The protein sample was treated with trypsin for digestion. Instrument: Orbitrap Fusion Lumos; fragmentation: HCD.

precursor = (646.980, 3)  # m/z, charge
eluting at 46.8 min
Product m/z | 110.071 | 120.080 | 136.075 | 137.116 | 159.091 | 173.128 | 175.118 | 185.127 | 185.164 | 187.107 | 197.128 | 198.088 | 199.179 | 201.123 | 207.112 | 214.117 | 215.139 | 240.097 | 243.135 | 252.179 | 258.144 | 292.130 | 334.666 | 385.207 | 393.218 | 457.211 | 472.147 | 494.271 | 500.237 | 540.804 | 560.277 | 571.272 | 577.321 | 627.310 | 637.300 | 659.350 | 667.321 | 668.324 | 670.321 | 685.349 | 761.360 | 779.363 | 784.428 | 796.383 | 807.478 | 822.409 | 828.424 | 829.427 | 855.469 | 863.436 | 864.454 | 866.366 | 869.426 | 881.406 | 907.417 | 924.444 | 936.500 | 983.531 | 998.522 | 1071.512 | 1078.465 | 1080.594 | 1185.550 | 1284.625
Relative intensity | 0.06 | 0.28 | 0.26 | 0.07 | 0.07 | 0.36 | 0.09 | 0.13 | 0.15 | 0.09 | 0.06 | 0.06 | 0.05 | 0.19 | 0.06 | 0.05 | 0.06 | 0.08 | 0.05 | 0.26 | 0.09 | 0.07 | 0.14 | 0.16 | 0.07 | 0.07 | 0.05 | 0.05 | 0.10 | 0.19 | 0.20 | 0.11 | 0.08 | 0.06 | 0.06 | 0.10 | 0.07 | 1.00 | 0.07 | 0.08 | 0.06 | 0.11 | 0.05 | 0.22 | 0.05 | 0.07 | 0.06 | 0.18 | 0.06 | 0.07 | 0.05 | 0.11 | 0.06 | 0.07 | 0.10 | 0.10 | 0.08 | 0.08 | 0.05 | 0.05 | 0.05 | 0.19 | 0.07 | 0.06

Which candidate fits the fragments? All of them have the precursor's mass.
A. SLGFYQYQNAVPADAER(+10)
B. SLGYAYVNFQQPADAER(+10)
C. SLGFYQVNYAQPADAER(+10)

SLGYAYVNFQQPADAER(+10), listed as B.

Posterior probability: 0.99
Peaks accounted for: [(120.080, "F immonium"), (136.075, "Y immonium"), (173.128, "a2"), (185.127, "y1"), (201.123, "b2"), (214.117, "internal-VN"), (258.144, "b3"), (292.130, "internal-GYA"), (334.666, "y6++"), (385.207, "y3"), (500.237, "y4"), (571.272, "y5"), (637.300, "b6-H2O"), (668.324, "y6"), (779.363, "y7-NH3"), (796.383, "y7"), (907.417, "y8-NH3"), (924.444, "y8"), (1071.512, "y9"), (1185.550, "y10"), (1284.625, "y11")]